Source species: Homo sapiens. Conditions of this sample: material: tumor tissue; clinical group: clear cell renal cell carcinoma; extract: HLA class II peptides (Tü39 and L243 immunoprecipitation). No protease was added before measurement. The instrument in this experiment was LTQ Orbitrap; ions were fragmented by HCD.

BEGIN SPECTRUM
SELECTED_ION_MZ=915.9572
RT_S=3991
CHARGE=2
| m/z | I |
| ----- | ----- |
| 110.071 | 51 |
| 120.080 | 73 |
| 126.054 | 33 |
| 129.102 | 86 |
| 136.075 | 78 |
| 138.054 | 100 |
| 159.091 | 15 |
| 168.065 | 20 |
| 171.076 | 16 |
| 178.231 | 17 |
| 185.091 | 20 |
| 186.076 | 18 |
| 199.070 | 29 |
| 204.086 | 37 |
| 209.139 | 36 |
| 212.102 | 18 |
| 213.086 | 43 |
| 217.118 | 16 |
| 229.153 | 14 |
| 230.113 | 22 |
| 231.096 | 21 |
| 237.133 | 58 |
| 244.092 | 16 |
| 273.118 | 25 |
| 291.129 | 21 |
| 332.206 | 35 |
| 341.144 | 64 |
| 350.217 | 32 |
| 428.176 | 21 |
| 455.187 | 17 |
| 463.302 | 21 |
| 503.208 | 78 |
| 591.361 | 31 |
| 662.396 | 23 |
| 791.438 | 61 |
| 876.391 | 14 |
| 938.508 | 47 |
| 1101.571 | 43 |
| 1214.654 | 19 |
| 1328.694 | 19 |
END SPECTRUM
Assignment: HVIIQAEFYLNPDQSG (prob. 99%)
Calculated mass: 1829.8948 Da; Precursor mass error: +2.7 ppm; Cleavages seen: 11 of 15; Protein match: HLA class II histocompatibility antigen, DR alpha chain (HLA-DRA, P01903); Organism: Homo sapiens; Order taken from the database: H1-V2, P12-D13, Q14-G16
Matched peaks: 503.208 y5 | 136.075 imm. Y | 120.080 imm. F | 341.144 internal-PDQ | 791.438 b7 | 237.133 b2 | 110.071 imm. H | 938.508 b8 | 1101.571 b9 | 213.086 internal-PD | 209.139 a2 | 332.206 b3-H2O | 350.217 b3 | 591.361 b5 | 273.118 y3-H2O | 662.396 b6 | 463.302 b4 | 291.129 y3 | 428.176 internal-PDQS | 185.091 internal-PD-CO | 1214.654 b10 | 1328.694 b11 | 212.102 internal-NP | 455.187 internal-NPDQ | 244.092 internal-DQ